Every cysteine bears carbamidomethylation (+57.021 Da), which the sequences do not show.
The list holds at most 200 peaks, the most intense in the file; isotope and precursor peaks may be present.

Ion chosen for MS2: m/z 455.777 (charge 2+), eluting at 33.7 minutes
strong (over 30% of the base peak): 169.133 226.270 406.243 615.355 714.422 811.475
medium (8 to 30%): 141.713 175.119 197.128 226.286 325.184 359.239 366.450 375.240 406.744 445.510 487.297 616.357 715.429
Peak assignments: y1 175.119; y3 359.239; y4 487.297; y5 615.355; y6 714.422; y7 811.475; y7^2+ 406.243; b2 197.128; a2 169.133; internal PVQ 325.184; y7^2+ iso1 406.744; y5 iso1 616.357; y6 iso1 715.429
Best hit: VPVQQALR (99%)
Modifications: none
Elemental formula: C40H71N13O11
Calculated monoisotopic mass: 909.5396 Da
Share of listed intensity explained: 76%
Bond coverage: 6 of 7
Measured neutral mass: 909.539 Da
Order not shown by the fragments: A6-L7

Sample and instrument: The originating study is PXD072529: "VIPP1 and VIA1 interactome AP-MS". Species in the dataset: Synechocystis sp. PCC 6803 and Chlamydomonas reinhardtii. Experimental condition: extract: co-immunoprecipitation eluate, in-gel trypsin digest. Cleaved with trypsin. Fragmentation by HCD.